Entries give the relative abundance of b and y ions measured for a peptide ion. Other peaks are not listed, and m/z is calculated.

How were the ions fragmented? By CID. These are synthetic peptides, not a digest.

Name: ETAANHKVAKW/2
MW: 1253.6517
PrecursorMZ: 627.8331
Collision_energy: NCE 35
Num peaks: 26
205.097 1 y1
231.098 1 b2
302.135 1 b3
316.200 1 y5^2
333.192 10 y2
373.172 1 b4
384.729 1 y6^2
404.229 11 y3
441.751 3 y7^2
461.741 6 b9^2
477.269 3 y8^2
487.215 2 b5
503.298 10 y4
512.788 15 y9^2
525.788 100 b10^2
563.312 14 y10^2
631.393 1 y5
752.369 7 b7
768.452 9 y6
851.437 8 b8
882.494 6 y7
922.474 16 b9
953.532 4 y8
1024.569 2 y9
1050.569 3 b10
1125.616 1 y10

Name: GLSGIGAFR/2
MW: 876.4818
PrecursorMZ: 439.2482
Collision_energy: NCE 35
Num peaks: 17
171.113 13 b2
175.119 2 y1
258.145 10 b3
282.169 1 y5^2
310.679 1 y6^2
315.166 5 b4
322.187 9 y2
354.195 23 y7^2
393.224 11 y3
428.250 50 b5
450.246 100 y4
485.272 7 b6
556.309 5 b7
563.330 11 y5
620.352 18 y6
703.377 3 b8
707.383 60 y7

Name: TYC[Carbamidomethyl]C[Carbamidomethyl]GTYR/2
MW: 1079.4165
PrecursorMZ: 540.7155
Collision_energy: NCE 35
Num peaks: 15
175.119 1 y1
265.118 17 b2
338.182 5 y2
408.660 53 y6^2
425.149 5 b3
439.230 2 y3
490.192 9 y7^2
496.251 10 y4
585.180 2 b4
642.201 1 b5
656.282 26 y5
743.249 2 b6
816.313 100 y6
906.312 1 b7
979.376 1 y7

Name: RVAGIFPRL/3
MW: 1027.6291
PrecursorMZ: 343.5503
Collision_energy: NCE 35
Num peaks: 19
132.102 3 y1
193.132 10 y3^2
249.163 8 b5^2
256.177 2 b2
266.666 59 y4^2
288.203 3 y2
322.698 57 b6^2
327.214 5 b3
371.224 1 b7^2
384.235 24 b4
385.256 100 y3
387.237 2 y7^2
436.771 5 y8^2
449.275 1 b8^2
497.319 71 b5
532.324 30 y4
644.388 5 b6
645.408 2 y5
702.430 1 y6

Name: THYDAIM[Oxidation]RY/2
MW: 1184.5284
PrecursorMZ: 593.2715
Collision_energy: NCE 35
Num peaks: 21
182.081 1 y1
239.114 57 b2
259.106 1 b4^2
335.173 1 y5^2
338.182 6 y2
351.166 1 b6^2
402.177 31 b3
474.218 1 y7^2
485.218 11 y3
502.735 14 b8^2
517.204 11 b4
542.748 19 y8^2
588.241 1 b5
598.302 2 y4
669.339 19 y5
701.325 7 b6
784.366 36 y6
848.361 3 b7
947.429 100 y7
1004.462 1 b8
1084.488 1 y8

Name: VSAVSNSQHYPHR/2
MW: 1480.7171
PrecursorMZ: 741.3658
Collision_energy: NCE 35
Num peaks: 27
258.145 1 b3
312.178 2 y2
357.213 2 b4
409.231 88 y3
419.209 1 y6^2
444.245 2 b5
462.725 3 y7^2
519.747 3 y8^2
537.254 1 b10^2
558.288 2 b6
563.263 15 y9^2
572.294 49 y4
612.797 13 y10^2
645.320 2 b7
648.316 22 y11^2
691.832 11 y12^2
709.353 23 y5
773.379 3 b8
837.411 10 y6
910.438 28 b9
924.443 17 y7
1038.486 13 y8
1073.501 100 b10
1125.518 34 y9
1170.554 4 b11
1224.587 2 y10
1307.613 21 b12